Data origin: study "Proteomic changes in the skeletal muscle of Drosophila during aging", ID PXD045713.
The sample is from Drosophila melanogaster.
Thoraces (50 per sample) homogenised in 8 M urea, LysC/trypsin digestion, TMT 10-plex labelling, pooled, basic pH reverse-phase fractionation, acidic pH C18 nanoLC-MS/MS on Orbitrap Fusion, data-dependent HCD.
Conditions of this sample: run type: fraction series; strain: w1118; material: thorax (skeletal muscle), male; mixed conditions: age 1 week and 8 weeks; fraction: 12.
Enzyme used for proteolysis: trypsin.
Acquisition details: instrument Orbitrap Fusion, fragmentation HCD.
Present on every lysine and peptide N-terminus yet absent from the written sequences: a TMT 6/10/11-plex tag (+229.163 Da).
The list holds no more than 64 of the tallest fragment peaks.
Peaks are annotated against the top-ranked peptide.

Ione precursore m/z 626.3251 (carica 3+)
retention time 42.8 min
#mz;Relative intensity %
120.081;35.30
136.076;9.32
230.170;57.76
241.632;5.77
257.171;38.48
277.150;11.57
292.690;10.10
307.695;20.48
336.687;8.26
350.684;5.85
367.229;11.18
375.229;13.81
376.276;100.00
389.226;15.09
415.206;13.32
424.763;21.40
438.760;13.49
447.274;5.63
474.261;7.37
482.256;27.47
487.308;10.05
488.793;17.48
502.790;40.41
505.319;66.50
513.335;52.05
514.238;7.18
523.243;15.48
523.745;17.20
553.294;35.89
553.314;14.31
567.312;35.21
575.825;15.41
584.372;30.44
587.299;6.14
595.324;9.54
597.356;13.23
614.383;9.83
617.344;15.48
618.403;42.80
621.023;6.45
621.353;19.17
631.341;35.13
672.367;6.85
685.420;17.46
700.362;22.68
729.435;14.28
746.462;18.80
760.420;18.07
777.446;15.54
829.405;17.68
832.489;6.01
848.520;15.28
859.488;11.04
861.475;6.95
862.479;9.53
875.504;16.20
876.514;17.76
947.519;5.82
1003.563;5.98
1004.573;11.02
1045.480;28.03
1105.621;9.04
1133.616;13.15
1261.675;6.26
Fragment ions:
376.276  y1+
230.170  intact tag
513.335  y2+
257.171  y2++
553.294  b3+
120.081  imm F
584.372  y3+
1045.480  b7+
482.256  b2+
700.362  b4+
829.405  b5+
685.420  y4+
523.745  b7++ 13C
523.243  b7++
415.206  b5++
277.150  b3++
367.229  b1+
292.690  y3++
474.261  y6++
514.238  b7-H2O++
672.367  a4+
832.489  y5+
350.684  b4++
947.519  y6+
241.632  b2++
Interpretation: HDAFETDFTAHK
Posterior probability: 99%
Mods: only the fixed ones | Precursor error: +0.7 ppm | Explained intensity: 47% | Bonds covered: 11 of 11 | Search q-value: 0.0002 | From protein: Spectrin alpha chain (alpha-Spec, P13395) | Protein's organism: Drosophila melanogaster | Observed mass: 1875.953 Da | Order taken from the database: none
Likely co-fragmented peptide: RVEYVQEQIEK, charge 3, m/z 627.03; its peaks: y2+ 505.319, b3+ 614.383, y3+ 618.403, y4+ 746.462, b4+ 777.446, y5+ 875.504, b5+ 876.514, y6+ 1003.563, b6+ 1004.573, b7+ 1133.616, b8+ 1261.675